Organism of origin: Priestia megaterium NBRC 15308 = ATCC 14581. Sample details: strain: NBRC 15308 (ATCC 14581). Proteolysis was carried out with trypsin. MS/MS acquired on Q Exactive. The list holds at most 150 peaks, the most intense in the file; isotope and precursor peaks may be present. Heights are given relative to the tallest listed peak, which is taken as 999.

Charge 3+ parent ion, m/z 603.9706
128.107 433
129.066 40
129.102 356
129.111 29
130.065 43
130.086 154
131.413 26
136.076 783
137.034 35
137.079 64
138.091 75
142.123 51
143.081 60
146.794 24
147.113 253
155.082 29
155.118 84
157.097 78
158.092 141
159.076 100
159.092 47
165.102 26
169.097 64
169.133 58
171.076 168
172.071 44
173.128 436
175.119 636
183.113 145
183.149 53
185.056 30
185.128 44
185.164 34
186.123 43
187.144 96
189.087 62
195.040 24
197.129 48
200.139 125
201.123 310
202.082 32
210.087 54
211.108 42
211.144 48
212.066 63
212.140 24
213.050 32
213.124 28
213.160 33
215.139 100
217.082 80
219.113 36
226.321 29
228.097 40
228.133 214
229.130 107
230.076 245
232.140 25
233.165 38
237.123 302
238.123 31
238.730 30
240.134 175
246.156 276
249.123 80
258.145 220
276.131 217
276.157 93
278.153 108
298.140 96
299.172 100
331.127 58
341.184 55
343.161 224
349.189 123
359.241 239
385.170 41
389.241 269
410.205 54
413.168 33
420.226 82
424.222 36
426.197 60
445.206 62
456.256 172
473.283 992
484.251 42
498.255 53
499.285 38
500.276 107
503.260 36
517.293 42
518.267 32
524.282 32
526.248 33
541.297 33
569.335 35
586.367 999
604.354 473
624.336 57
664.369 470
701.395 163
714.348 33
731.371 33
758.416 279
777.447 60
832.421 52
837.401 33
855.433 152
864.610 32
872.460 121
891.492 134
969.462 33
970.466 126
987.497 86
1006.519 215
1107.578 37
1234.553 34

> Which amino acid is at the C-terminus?
It is arginine (R).

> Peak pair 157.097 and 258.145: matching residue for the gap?
The peaks are 101.048 apart, matching threonine (T) with residue mass 101.048.

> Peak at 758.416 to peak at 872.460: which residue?
With a residue mass of 114.043, asparagine (N) matches the gap of 114.044.

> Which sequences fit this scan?
VGTSTLTYDNGDINLAR (0.99)

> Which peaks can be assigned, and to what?
  175.12 y1
  246.16 y2
  359.24 y3
  473.28 y4
  586.37 y5
  701.40 y6
  758.42 y7
  872.46 y8
  157.10 b2
  258.15 b3
  158.09 y1-NH3
  229.13 y2-NH3
  456.26 y4-NH3
  569.34 y5-NH3
  855.43 y8-NH3
  970.47 y9-NH3
  240.13 b3-H2O
  541.30 b6-H2O
  129.10 a2
  159.08 int(GT)
  171.08 int(TS-H2O)
  172.07 int(NG)
  185.13 int(LA)
  187.14 int(TL-CO)
  189.09 int(TS)
  197.13 int(TL-H2O)
  200.14 int(IN-CO)
  202.08 int(DN-CO)
  215.14 int(TL)
  228.13 int(IN)
  230.08 int(DN)
  299.17 int(NLA)
  343.16 int(DIN)
  136.08 Imm-Y
  137.08 Imm-Y M+1
Looks chimeric with: VTDNIFQIEK (2+, m/z 603.82): y1 147.11, b2 201.12, y2 276.16, y3 389.24, y5 664.37, y6 777.45, y7 891.49, y8 1006.52